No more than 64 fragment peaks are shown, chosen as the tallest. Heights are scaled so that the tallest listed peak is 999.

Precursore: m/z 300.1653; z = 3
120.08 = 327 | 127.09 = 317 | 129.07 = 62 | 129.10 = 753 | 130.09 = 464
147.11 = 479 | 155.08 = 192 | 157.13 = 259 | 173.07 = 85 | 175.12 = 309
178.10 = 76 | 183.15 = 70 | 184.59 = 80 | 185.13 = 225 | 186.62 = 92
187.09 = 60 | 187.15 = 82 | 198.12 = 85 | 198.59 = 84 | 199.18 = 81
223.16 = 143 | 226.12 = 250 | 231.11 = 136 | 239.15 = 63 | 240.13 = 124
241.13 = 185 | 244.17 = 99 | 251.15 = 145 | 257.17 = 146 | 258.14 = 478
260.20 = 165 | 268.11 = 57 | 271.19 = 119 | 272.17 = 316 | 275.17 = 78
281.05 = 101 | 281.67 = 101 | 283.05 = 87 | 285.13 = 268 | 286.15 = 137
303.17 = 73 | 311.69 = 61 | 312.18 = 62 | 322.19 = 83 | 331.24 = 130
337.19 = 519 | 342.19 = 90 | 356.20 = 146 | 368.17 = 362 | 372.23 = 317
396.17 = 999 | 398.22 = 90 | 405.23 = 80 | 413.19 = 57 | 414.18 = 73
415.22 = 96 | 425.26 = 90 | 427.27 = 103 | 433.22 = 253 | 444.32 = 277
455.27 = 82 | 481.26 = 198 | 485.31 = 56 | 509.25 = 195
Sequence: EFHIPQK (almost certain)
Calculated mass: 897.4709 Da
Precursor error: +3.6 ppm
Explained intensity: 42%
Measured neutral mass: 897.474 Da
Order not shown by the fragments: E1-F2
Assigned peaks: 120.08 [Imm-F], 129.10 [y1-H2O], 130.09 [y1-NH3], 147.11 [y1], 178.10 [y3-NH3 2+], 186.62 [y3 2+], 198.59 [b3-H2O 2+], 258.14 [y2-NH3], 275.17 [y2], 303.17 [y5-NH3 2+], 311.69 [y5 2+], 368.17 [b6-NH3 2+], 372.23 [y3], 396.17 [b3-H2O], 398.22 [int(FHI)], 485.31 [y4], 509.25 [b4-H2O]

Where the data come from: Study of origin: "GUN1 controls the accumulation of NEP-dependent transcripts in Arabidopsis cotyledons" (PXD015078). Source species: Arabidopsis thaliana. Sample conditions: strain: Col-0; genotype: wild type; material: seedlings (cotyledons); treatment: none (no lincomycin); time: 6 days after sowing; extract: soluble protein fraction. Enzyme: trypsin. Analysis was carried out on Q Exactive.